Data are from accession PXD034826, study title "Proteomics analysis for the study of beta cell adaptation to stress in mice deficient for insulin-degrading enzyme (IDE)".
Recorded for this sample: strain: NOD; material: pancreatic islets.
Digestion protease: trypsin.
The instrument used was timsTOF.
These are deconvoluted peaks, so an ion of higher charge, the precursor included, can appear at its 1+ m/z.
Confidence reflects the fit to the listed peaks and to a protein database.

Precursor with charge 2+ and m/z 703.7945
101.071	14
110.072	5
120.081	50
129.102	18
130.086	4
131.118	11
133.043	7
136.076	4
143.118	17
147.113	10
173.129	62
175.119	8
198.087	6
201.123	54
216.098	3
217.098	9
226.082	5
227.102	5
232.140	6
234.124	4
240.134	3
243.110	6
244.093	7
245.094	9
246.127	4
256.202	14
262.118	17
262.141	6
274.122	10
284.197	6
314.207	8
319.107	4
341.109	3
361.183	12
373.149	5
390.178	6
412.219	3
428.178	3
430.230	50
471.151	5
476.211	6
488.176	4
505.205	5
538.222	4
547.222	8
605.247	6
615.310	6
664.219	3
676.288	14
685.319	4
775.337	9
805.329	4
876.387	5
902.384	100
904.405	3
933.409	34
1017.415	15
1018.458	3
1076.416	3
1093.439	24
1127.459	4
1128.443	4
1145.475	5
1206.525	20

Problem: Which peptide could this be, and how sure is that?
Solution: FNQDPEAEDEGR - 99%

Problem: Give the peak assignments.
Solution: 101.071 is imm(Q); 120.081 is imm(F); 175.119 is y1; 232.140 is y2; 234.124 is a2; 245.094 is b2-NH3; 262.118 is b2; 361.183 is y3; 373.149 is b3-NH3; 390.178 is b3; 476.211 is y4; 488.176 is b4-NH3; 505.205 is b4; 605.247 is y5; 676.288 is y6; 805.329 is y7; 902.384 is y8; 1017.415 is y9; 1127.459 is y10-H2O; 1128.443 is y10-NH3; 1145.475 is y10

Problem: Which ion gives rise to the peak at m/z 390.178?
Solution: At m/z 390.178: b3, corresponding to the first 3 residues (FNQ), charge 1+.

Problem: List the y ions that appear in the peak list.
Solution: y1, y2, y3, y4, y5, y6, y7, y8, y9 and y10.

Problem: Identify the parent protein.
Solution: Arginyl-tRNA--protein transferase 1 (Ate1, Q9Z2A5), residues 451 to 462.